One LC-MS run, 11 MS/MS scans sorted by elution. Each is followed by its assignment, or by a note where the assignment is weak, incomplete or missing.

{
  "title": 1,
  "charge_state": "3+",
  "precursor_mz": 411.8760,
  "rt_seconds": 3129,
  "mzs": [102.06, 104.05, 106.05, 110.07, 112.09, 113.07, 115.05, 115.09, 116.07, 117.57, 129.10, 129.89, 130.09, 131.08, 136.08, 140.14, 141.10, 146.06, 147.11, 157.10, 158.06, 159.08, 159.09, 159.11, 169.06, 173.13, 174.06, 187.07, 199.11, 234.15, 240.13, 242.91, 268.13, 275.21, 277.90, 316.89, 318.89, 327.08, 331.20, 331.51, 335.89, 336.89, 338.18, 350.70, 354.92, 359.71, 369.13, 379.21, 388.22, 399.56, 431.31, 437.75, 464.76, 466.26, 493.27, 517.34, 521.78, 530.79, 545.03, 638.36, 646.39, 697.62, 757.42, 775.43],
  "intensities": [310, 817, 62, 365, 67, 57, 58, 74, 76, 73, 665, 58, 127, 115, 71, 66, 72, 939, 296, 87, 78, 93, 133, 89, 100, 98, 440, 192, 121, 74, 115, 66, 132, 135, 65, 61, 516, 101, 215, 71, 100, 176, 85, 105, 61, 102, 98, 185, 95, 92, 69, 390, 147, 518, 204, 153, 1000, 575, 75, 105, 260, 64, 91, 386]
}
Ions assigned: immonium E 102.06 | immonium M 104.05 | y1-H2O+ 129.10 | y1-NH3+ 130.09 | a1+ 146.06 | y1+ 147.11 | int GV 157.10 | int EG-CO 159.08 | int EG-H2O 169.06 | b1+ 174.06 | int EG 187.07 | y2+ 275.21 | y5-H2O++ 379.21 | y5++ 388.22 | y6++ 437.75 | y7++ 466.26 | y3+ 517.34 | y8-H2O++ 521.78 | y8++ 530.79 | y4+ 646.39 | y5-H2O+ 757.42 | y5+ 775.43
Best match: (ac)-MEGVEEK(gg)KK [confident]
Modified residues: acetylation on the N-terminus and a diglycine remnant of ubiquitin on K7
Calculated monoisotopic mass: 1232.6071 Da
Cleavages seen: 8 of 8
Species: Homo sapiens

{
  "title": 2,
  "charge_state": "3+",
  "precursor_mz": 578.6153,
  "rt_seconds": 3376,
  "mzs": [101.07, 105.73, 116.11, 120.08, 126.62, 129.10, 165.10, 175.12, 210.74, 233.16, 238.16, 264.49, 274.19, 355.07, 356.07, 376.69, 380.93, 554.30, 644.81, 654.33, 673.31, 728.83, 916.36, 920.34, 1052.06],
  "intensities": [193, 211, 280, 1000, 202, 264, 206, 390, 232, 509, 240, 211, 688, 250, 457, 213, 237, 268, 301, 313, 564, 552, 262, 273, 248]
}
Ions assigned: immonium Q 101.07 | immonium F 120.08 | y1+ 175.12 | a2+ 233.16 | y2+ 274.19 | y9++ 644.81 | y5+ 654.33 | b10++ 673.31 | y11-NH3++ 728.83
Best match: IFQGNK(gg)DYHQDVR [fairly confident]
Modified residues: a diglycine remnant of ubiquitin on K6
Calculated monoisotopic mass: 1732.8281 Da
Cleavages seen: 5 of 12
Species: Homo sapiens

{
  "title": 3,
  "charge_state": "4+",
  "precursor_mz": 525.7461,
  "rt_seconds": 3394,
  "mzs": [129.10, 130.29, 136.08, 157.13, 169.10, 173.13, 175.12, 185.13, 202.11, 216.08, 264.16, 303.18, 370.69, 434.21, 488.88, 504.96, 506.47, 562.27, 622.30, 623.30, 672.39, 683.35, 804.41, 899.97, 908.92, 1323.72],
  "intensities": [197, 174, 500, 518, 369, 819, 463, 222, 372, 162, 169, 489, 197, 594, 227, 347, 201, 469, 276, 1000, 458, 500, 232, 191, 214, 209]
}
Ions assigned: immonium Y 136.08 | a2+ 173.13 | y1+ 175.12 | y2+ 303.18 | y3+ 434.21 | y4+ 562.27 | b6+ 683.35 | y5+ 804.41
Best match: SIRPDNM(ox)SEYSK(gg)QMQR [fairly confident]
Modified residues: oxidation on M7 and a diglycine remnant of ubiquitin on K12
Calculated monoisotopic mass: 2098.9524 Da
Cleavages seen: 6 of 15

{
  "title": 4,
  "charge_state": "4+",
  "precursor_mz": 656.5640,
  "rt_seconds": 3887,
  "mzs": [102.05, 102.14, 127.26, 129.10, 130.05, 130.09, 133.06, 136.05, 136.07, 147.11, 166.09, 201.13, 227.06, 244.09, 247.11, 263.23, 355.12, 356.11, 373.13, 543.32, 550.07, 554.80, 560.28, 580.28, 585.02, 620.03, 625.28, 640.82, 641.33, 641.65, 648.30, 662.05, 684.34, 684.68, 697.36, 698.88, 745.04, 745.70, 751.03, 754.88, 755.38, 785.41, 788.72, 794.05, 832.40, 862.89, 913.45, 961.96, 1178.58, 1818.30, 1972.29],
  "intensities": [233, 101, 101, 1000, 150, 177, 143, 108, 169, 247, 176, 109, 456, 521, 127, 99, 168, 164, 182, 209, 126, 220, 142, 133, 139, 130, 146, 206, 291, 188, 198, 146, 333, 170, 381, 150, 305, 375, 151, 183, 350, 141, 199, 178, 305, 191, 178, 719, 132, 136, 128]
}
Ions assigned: a1+ 102.05 | y1-H2O+ 129.10 | b1+ 130.05 | y1-NH3+ 130.09 | immonium Y 136.07 | y1+ 147.11 | b2-H2O+ 227.06 | int DQ 244.09 | b3-H2O+ 355.12 | b3-NH3+ 356.11 | b3+ 373.13 | y8++ 554.80 | y14+++ 580.28 | y10++ 640.82 | y10++ M+1 641.33 | y16+++ 641.65 | y17+++ 684.34 | y11++ 697.36 | y19+++ 751.03 | y12++ 754.88 | y15++ 913.45 | y16++ 961.96
Best match: (ac)-SDQEAKPSTEDLGDK(gg)KEGEYIK [tentative]; or (ac)-SDQEAKPSTEDLGDKK(gg)EGEYIK [tentative]
The doubt is over which residue is modified.
Species: Homo sapiens

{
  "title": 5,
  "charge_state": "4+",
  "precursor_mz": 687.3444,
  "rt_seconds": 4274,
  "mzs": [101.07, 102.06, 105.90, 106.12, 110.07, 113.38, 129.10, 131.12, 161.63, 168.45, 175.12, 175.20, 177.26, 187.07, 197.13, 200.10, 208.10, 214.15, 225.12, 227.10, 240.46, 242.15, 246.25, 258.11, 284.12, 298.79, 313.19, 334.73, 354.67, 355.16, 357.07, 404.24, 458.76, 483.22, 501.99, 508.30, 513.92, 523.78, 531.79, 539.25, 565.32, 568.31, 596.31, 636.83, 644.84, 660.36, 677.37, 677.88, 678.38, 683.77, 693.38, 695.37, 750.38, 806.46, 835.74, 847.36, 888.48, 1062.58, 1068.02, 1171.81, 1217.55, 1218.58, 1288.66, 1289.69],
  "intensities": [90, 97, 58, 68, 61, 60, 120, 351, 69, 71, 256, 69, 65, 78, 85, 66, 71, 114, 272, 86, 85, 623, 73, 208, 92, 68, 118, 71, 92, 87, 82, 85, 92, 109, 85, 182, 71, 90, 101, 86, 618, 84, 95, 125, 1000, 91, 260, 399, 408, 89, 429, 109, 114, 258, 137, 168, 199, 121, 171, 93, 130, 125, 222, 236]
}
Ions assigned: immonium Q 101.07 | immonium E 102.06 | immonium H 110.07 | y1+ 175.12 | int GE 187.07 | int VP 197.13 | int QA 200.10 | a2+ 214.15 | b2-NH3+ 225.12 | int PE 227.10 | b2+ 242.15 | int AGE 258.11 | int PEG 284.12 | b3+ 313.19 | int PEGA 355.16 | int PEGAQ 483.22 | y4+ 508.30 | y10++ 531.79 | y5+ 565.32 | y11++ 596.31 | y12++ 644.84 | y6+ 693.38 | y7+ 806.46 | y23+++ 835.74 | y10+ 1062.58 | y19++ 1068.02 | y12+ 1288.66
Best match: IQAGEIGEM(ox)K(gg)DGVPEGAQLQGPVHR [fairly confident]
Modified residues: oxidation on M9 and a diglycine remnant of ubiquitin on K10
Calculated monoisotopic mass: 2745.3504 Da
Cleavages seen: 11 of 24
Species: Homo sapiens

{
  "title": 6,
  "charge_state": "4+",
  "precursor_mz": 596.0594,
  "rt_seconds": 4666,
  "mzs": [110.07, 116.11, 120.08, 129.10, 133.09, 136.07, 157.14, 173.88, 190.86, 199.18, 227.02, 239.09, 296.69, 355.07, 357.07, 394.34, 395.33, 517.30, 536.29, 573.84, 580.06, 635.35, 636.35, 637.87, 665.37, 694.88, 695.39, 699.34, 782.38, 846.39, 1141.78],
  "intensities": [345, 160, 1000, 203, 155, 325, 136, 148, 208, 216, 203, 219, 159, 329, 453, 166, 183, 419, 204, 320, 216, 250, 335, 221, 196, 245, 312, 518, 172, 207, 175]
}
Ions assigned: immonium H 110.07 | immonium F 120.08 | immonium Y 136.07 | b9++ 517.30 | y4+ 536.29 | b10++ 573.84 | prec-CH4SO++++ 580.06 | y5-CH4SO+ 635.35 | b11++ 637.87 | b12++ 694.88 | b12++ M+1 695.39 | y5+ 699.34 | y6+ 846.39
Best match: HKNNKVNVVLQNFM(ox)YTM(ox)LR [fairly confident]
Modified residues: oxidation on M14 and oxidation on M17
Calculated monoisotopic mass: 2380.2144 Da
Cleavages seen: 7 of 18
Species: Homo sapiens

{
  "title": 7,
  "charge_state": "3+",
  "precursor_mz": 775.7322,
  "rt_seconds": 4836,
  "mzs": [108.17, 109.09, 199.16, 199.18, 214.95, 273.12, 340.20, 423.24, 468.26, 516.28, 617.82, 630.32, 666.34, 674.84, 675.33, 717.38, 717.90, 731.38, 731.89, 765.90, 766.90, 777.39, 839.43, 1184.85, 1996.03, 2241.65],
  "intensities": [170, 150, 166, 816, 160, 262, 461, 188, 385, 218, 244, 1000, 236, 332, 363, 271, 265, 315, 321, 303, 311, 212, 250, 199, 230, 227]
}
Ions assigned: a2+ 199.18 | y3-H2O+ 273.12 | int PK(gg) 340.20 | int PK(gg)Q 468.26 | b11++ 617.82 | y5+ 630.32 | b12-NH3++ 666.34 | b12++ 674.84 | b13++ 731.38 | b13++ M+1 731.89 | b14-H2O++ 765.90 | y6+ 777.39 | b15-H2O++ 839.43
Best match: IIDKNGIHDLDNISFPK(gg)QGS [fairly confident]
Modified residues: a diglycine remnant of ubiquitin on K17
Calculated monoisotopic mass: 2324.1761 Da
Cleavages seen: 5 of 19
Species: Homo sapiens

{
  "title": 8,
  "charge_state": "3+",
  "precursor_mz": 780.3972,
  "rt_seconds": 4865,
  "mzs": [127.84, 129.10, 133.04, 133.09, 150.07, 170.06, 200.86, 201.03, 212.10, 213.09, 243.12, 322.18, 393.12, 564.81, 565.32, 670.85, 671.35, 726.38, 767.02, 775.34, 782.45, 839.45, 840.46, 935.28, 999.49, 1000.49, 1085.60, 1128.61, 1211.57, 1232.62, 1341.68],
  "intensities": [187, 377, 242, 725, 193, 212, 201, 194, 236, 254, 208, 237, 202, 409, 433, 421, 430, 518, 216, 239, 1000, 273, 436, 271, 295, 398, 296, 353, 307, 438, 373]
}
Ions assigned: y1-H2O+ 129.10 | immonium C(cam) 133.04 | y9++ 564.81 | y9++ M+1 565.32 | y11++ 670.85 | y11++ M+1 671.35 | b7+ 726.38 | b8+ 839.45 | b9+ 999.49 | y9+ 1128.61 | b11+ 1211.57
Best match: KGQSPLDLC(cam)PDPNLC(cam)K(gg)ALAK [tentative]; or KGQSPLDLC(cam)PDPNLC(cam)KALAK(gg) [doubtful]
The doubt is over which residue is modified.

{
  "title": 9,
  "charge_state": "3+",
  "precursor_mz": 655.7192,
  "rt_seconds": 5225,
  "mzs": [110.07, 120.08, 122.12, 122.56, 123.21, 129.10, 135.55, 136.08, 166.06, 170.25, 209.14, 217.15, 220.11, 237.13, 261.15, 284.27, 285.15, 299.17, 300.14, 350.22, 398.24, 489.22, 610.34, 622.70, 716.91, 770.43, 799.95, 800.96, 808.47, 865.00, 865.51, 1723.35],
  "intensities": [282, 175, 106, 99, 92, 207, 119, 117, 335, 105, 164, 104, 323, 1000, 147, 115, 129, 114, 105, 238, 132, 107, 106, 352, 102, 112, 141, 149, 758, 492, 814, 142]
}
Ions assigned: immonium H 110.07 | y1-H2O+ 129.10 | a2+ 209.14 | b2+ 237.13 | y2+ 261.15 | int GQV 285.15 | int IGQ 299.17 | b3+ 350.22 | int IGQV 398.24 | y16+++ 622.70 | y14-NH3++ 799.95 | y14++ 808.47
Best match: VHIGQVIMSIRTKLQNK [tentative]

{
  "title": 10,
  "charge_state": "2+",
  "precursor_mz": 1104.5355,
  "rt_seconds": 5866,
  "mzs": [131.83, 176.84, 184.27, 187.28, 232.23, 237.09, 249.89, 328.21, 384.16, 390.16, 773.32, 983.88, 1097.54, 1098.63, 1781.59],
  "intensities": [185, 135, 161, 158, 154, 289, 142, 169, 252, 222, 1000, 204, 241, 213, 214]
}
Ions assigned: y2+ 237.09 | y3+ 384.16 | int PYE 390.16 | y6+ 773.32
Best match: TNGK(gg)EPELLEPIPYEFM(ox)A [tentative]

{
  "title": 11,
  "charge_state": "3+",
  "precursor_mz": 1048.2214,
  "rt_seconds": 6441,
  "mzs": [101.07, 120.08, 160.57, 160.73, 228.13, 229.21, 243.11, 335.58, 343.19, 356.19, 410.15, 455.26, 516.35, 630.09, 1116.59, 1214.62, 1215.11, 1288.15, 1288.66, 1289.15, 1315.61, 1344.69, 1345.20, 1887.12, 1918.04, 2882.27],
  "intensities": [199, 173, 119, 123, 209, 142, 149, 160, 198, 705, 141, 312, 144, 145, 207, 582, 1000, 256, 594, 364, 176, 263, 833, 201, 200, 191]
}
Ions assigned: immonium Q 101.07 | immonium F 120.08 | b2+ 228.13 | b3+ 356.19 | b4+ 455.26 | y20++ 1214.62 | y20++ M+1 1215.11 | y21++ 1288.15 | y21++ M+1 1288.66 | y22++ 1344.69
Best match: LNQVIFPVSYNDKFYKDVLEVGELAK(gg) [doubtful]; or LNQVIFPVSYNDK(gg)FYKDVLEVGELAK [doubtful]; or LNQVIFPVSYNDKFYK(gg)DVLEVGELAK [doubtful]
The doubt is over which residue is modified.

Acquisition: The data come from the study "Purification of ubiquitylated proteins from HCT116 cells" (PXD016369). Species sampled: Homo sapiens. The study asks which proteins become ubiquitylated when human colon carcinoma cells are exposed to hyperosmotic stress. HCT116 cells were treated with 0.2 M sucrose for 0, 15 or 30 min in two biological replicate experiments, and di-Gly (ubiquitin remnant) peptides were profiled label-free. The sample: strain: HCT116; material: cells; health: colon carcinoma; treatment: untreated; dose: 0 M; time: 0 min; extract: di-Gly peptide enrichment of TUBE-captured ubiquitylated proteins. Cleavage enzyme: trypsin. MS/MS acquired on Q Exactive.